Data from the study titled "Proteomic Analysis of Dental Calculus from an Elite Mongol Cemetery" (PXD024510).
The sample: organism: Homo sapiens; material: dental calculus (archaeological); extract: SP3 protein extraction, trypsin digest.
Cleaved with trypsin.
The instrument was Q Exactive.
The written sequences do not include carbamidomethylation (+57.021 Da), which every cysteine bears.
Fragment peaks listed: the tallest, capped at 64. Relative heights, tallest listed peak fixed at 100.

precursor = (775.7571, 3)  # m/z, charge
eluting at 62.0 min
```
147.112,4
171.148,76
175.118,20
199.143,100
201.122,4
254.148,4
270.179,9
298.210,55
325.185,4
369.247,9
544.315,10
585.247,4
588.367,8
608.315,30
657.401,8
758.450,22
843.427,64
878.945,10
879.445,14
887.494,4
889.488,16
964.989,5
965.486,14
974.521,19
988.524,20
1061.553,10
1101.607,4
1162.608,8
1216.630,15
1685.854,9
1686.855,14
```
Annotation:
y1+: 147.112
a2+: 171.148
b2+: 199.143
int(SI): 201.122
int(VVA): 270.179
b3+: 298.210
int(VVVA): 369.247
int(PDGSID): 585.247
y5+: 588.367
y16++: 843.427
y17++: 878.945
y17++ 13C: 879.445
y19++: 964.989
y9+: 988.524
y10+: 1101.607
y11+: 1216.630
y16+: 1685.854
y16+ 13C: 1686.855
Top candidate: VVVVATAPDGSIDLGDLDAKLEK (0.90)
Modified residues: none
Molecular formula: C102H173N25O36
Residues the ladder does not order: A5-T6, P8-I12, G15-D18, A19-E22